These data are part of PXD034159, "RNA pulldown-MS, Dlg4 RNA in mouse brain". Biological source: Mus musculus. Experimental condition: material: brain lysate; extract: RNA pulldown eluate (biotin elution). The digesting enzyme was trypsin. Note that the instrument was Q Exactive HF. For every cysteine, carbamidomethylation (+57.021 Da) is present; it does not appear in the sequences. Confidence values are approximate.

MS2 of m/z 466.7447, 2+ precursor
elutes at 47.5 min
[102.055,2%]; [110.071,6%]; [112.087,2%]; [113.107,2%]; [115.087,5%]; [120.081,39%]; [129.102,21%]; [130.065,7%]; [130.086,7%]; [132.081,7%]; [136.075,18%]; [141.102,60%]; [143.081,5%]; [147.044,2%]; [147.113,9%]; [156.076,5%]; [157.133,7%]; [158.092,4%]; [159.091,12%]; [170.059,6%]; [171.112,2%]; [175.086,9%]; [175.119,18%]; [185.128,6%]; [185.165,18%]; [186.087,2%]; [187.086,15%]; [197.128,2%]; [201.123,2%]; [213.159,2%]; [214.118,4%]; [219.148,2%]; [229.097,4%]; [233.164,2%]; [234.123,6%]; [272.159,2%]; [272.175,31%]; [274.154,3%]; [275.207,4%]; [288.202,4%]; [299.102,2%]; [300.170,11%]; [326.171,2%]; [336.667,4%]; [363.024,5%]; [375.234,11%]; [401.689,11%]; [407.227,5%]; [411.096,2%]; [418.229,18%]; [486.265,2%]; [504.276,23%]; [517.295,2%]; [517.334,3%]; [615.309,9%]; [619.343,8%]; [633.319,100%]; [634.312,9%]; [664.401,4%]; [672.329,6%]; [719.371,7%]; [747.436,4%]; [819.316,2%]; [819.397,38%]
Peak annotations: y_1 +R (175.119) | y_2 +L (288.202) | y_3 +S (375.234) | y_4 +E (504.276) | y_5 +E (633.319) | y_6 +W (819.397) | b_2 +LW (300.170) | y_1-NH3 (158.092) | y_4-H2O (486.265) | y_5-H2O (615.309) | y_6-NH3^2+ (401.689) | a_2 (272.175) | int SL (201.123) | imm E (102.055) | imm R-NH3 (112.087) | imm W (159.091)
Peptide call: LWEESLR
Estimated confidence: 99%
Not ruled out: none close
Elemental formula: C42H65N11O13; Theoretical neutral mass: 931.4763 Da; Share of listed intensity explained: 43%; Bonds covered: 6 of 6; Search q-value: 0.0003; Protein's organism: Mus musculus; Neutral mass: 931.475 Da